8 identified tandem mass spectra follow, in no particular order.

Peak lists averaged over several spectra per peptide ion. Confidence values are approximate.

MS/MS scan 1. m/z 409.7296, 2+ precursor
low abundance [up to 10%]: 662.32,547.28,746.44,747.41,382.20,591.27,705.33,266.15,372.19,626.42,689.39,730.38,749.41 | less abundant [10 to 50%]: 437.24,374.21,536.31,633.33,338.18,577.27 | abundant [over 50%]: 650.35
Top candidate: APNVVYR
Confidence: 99%
Could also be: -
Peak assignments:
- 338.18: y2+
- 374.21: y6++
- 382.20: b4+
- 437.24: y3+
- 536.31: y4+
- 633.33: y5-NH3+
- 650.35: y5+
- 730.38: y6-NH3+
- 747.41: y6+

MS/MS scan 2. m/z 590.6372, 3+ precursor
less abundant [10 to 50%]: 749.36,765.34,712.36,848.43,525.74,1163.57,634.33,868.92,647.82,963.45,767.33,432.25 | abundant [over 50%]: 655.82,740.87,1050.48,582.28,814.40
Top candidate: AAFGLFLSDVDNHVHK
Confidence: 99%
Could also be: -
Peak assignments:
- 525.74: y9++
- 582.28: y10++
- 634.33: y5+
- 655.82: y11++
- 712.36: y12++
- 740.87: y13++
- 749.36: y6+
- 814.40: y14++
- 848.43: y7+
- 963.45: y8+
- 1050.48: y9+
- 1163.57: y10+

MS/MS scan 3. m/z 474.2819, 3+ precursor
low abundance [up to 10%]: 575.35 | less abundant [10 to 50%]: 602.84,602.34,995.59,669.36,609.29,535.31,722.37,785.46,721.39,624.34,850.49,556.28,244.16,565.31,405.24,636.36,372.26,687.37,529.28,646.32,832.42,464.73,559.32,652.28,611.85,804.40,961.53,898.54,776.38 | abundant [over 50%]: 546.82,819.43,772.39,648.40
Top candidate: AKEPPLHLYKPK
Confidence: 99%
Could also be: -
Peak assignments:
- 244.16: y2+
- 372.26: y3+
- 405.24: internal LYK
- 535.31: y4+
- 546.82: y9++
- 602.34: y10-H2O++
- 602.84: y10-H2O++ isotope
- 624.34: internal PLHLY
- 636.36: b6+
- 648.40: y5+
- 721.39: internal PPLHLY
- 785.46: y6+
- 898.54: y7+
- 995.59: y8+

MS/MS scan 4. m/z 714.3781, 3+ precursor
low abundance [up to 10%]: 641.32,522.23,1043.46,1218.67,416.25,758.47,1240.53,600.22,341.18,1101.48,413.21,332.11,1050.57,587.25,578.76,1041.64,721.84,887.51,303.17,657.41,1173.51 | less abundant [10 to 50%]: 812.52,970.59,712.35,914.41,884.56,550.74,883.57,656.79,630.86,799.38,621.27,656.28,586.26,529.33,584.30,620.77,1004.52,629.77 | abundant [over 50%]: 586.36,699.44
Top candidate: APTAATAGASDEGASALLGLLQR
Confidence: 99%
Could also be: -
Peak assignments:
- 303.17: y2+
- 332.11: internal SDE
- 341.18: b4+
- 416.25: y3+
- 529.33: y4+
- 584.30: b7+
- 586.36: y5+
- 641.32: b8+
- 699.44: y6+
- 712.35: b9+
- 799.38: b10+
- 812.52: y7+
- 883.57: y8+
- 884.56: y8+ isotope
- 914.41: b11+
- 970.59: y9+
- 1041.64: y10+
- 1043.46: b12+
- 1240.53: b15-H2O+

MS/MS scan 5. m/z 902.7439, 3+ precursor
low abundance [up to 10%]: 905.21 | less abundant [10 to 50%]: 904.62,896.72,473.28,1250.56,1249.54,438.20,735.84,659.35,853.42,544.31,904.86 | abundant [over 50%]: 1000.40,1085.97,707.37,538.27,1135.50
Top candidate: AHGTAVGLPSDDDMGNSEVGHN[Deamidated]ALGAGR
Confidence: 90%
Could also be: -
Peak assignments:
- 438.20: b5+
- 473.28: y5+
- 544.31: y6+
- 659.35: y7+
- 707.37: b8+
- 735.84: y15++
- 853.42: y9+
- 896.72: p-H2O+++
- 1000.40: y20++
- 1249.54: y26++

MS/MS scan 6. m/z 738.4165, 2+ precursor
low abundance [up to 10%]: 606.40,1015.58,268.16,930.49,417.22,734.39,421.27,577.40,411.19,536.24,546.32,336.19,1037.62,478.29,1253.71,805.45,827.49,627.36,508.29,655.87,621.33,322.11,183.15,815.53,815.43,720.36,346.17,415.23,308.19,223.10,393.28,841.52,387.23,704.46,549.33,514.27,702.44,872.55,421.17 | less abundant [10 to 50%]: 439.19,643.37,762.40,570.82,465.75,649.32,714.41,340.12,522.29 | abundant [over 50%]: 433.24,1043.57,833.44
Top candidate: DSHVPILAPLPIGF
Confidence: 99%
Could also be: -
Peak assignments:
- 223.10: y2+
- 268.16: internal PIG
- 308.19: internal PLP
- 322.11: b3-H2O+
- 336.19: y3+
- 340.12: b3+
- 411.19: a4+
- 415.23: y4-H2O+
- 417.22: b8++
- 421.17: b4-H2O+
- 421.27: internal PLPI
- 433.24: y4+
- 439.19: b4+
- 465.75: b9++
- 478.29: internal PLPIG
- 522.29: b10++
- 536.24: b5+
- 546.32: y5+
- 570.82: b11++
- 621.33: a6+
- 627.36: b12++
- 643.37: y6+
- 649.32: b6+
- 655.87: b13++
- 714.41: y7+
- 762.40: b7+
- 805.45: a8+
- 815.43: b8-H2O+
- 827.49: y8+
- 833.44: b8+
- 930.49: b9+
- 1015.58: a10+
- 1037.62: y10+
- 1043.57: b10+
- 1253.71: b12+

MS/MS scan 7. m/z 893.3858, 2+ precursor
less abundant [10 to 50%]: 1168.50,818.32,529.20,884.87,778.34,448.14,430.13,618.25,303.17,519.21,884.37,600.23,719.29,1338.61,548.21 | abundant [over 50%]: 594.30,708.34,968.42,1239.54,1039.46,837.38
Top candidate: AC[Carbamidomethyl]ESVAEAMENPGHQR
Confidence: 99%
Could also be: -
Peak assignments:
- 303.17: y2+
- 430.13: b4-H2O+
- 448.14: b4+
- 529.20: b5-H2O+
- 594.30: y5+
- 600.23: b6-H2O+
- 618.25: b6+
- 708.34: y6+
- 818.32: b8+
- 837.38: y7+
- 884.37: p-H2O++
- 884.87: p-NH3++
- 968.42: y8+
- 1039.46: y9+
- 1168.50: y10+
- 1239.54: y11+
- 1338.61: y12+

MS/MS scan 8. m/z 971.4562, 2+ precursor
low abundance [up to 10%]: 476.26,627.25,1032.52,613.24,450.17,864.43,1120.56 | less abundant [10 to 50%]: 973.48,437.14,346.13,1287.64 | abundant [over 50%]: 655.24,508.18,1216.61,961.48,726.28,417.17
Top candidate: [Acetyl]-AYC[Carbamidomethyl]AFAPSAPPQYSELK
Confidence: 99%
Could also be: -
Peak assignments:
- 437.14: b3+
- 450.17: internal C[Carbamidomethyl]AFA
- 476.26: y4+
- 508.18: b4+
- 627.25: a5+
- 655.24: b5+
- 726.28: b6+
- 864.43: y7+
- 961.48: y8+
- 1032.52: y9+
- 1216.61: y11+
- 1287.64: y12+

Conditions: Organism of origin: Zea mays. Note that fragmentation was by CID.